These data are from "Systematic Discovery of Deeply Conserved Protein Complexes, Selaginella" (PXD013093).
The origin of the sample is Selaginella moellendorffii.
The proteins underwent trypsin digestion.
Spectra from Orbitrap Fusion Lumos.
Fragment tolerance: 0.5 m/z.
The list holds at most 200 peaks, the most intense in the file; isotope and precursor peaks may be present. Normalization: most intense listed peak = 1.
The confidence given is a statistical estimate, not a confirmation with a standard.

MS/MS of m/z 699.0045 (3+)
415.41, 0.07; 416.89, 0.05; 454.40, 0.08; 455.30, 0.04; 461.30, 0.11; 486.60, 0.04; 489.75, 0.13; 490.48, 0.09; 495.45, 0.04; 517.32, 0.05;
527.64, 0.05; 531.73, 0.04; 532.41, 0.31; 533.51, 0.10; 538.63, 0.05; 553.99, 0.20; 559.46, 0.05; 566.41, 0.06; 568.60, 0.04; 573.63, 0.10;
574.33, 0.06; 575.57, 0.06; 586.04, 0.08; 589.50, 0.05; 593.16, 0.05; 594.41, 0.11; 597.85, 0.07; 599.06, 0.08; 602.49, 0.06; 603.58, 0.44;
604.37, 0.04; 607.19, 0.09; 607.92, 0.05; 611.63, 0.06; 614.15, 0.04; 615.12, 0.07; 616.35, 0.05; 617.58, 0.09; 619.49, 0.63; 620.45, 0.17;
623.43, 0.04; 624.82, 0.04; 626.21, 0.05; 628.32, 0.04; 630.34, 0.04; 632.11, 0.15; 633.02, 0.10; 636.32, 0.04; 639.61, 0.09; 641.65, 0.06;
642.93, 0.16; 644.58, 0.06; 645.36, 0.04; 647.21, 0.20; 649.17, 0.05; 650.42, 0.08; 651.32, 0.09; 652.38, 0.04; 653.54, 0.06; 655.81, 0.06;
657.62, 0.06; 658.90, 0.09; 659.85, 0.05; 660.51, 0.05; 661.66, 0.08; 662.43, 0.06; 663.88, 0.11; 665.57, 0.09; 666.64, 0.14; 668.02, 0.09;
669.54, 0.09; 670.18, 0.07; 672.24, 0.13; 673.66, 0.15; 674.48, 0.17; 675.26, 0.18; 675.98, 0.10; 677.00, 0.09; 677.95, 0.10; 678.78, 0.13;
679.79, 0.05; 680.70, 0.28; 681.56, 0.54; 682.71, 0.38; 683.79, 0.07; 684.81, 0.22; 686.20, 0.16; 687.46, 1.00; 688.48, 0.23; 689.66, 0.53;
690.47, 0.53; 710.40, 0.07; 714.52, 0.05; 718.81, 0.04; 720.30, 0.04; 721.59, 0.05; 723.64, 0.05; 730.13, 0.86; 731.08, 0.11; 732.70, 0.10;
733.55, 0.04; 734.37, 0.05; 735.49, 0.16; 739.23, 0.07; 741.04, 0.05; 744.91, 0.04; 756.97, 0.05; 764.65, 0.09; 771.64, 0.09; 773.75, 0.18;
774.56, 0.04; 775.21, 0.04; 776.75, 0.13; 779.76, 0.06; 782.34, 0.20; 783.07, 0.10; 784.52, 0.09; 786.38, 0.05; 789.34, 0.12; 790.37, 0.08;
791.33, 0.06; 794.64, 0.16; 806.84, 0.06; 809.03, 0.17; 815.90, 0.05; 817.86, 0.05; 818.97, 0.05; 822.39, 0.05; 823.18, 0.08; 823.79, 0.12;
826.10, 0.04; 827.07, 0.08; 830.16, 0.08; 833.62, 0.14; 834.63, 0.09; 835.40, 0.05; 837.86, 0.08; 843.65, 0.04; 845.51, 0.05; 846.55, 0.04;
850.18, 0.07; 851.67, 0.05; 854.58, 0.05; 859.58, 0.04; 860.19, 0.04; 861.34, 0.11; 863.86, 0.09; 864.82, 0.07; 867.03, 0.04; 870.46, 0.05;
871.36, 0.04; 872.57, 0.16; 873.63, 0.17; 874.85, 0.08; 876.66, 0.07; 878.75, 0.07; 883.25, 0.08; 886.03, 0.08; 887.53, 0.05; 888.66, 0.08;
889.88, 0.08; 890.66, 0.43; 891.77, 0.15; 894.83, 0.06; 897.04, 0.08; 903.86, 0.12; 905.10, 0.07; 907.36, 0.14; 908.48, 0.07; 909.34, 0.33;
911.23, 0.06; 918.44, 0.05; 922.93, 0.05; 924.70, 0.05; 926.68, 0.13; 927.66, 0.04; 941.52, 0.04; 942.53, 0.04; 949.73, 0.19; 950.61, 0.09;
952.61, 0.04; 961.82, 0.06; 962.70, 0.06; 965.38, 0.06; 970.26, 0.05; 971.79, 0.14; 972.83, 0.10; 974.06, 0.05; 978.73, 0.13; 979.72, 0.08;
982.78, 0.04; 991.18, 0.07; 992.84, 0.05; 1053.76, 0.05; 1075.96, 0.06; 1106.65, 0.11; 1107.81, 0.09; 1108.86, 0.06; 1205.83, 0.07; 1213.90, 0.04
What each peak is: [(461.30, "y4"), (532.41, "y5"), (619.49, "y6"), (732.70, "y7"), (833.62, "y8"), (890.66, "y9"), (665.57, "b6"), (978.73, "b9"), (1106.65, "b10"), (553.99, "b10(2+)"), (603.58, "b11(2+)"), (632.11, "b12(2+)"), (903.86, "b18(2+)"), (730.13, "b14-18(2+)"), (533.51, "y5 13C"), (620.45, "y6 13C"), (733.55, "y7 13C"), (834.63, "y8 13C"), (891.77, "y9 13C"), (979.72, "b9 13C"), (1107.81, "b10 13C")]
Best match: M(ox)ISTSEEIAQVGTISANGDR - 0.99
Molecular formula: C84H143N25O35S | Monoisotopic mass: 2093.9899 Da | Precursor error: +0.8 ppm | Intensity explained: 21% | Measured neutral mass: 2093.992 Da | Stretches of unproven order: M1-E6, E7-A9, N17-G18, D19-R20